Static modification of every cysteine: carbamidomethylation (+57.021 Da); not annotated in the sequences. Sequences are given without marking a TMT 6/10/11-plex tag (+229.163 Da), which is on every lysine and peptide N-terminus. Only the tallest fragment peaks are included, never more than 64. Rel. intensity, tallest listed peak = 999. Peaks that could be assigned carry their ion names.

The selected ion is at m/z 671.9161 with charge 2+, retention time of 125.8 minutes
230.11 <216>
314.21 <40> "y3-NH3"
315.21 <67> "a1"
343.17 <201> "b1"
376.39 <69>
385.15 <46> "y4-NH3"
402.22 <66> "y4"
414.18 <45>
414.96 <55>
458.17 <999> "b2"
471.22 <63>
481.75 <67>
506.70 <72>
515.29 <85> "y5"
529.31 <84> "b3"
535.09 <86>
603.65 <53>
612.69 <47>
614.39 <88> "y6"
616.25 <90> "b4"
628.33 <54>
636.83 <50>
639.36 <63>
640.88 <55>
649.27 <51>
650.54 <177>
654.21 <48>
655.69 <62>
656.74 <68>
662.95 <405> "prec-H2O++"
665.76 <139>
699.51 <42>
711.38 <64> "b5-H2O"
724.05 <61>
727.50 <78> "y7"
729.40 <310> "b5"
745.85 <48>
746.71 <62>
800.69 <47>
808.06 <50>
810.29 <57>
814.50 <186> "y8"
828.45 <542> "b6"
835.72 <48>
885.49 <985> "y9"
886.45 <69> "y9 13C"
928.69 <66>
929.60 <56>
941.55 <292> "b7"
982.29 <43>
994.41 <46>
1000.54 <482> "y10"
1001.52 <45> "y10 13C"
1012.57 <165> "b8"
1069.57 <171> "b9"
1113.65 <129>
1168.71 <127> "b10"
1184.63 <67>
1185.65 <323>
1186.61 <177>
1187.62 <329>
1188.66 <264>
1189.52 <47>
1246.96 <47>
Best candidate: LDASLVIAGVR
How sure: 99%
Theoretical neutral mass: 1341.8183 Da
Precursor error: -0.5 ppm
Matched intensity: 62%
Bonds covered: 10 of 10
From protein: Hyaluronan and proteoglycan link protein 2 (HAPLN2, Q9GZV7)
Taxon: Homo sapiens

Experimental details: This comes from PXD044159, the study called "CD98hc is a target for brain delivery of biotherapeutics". The origin of the sample is Homo sapiens. Protein digestion was performed with trypsin. Precursors were fragmented using CID; instrument: Orbitrap Fusion. The fragment scans are low resolution (about ±0.5 m/z).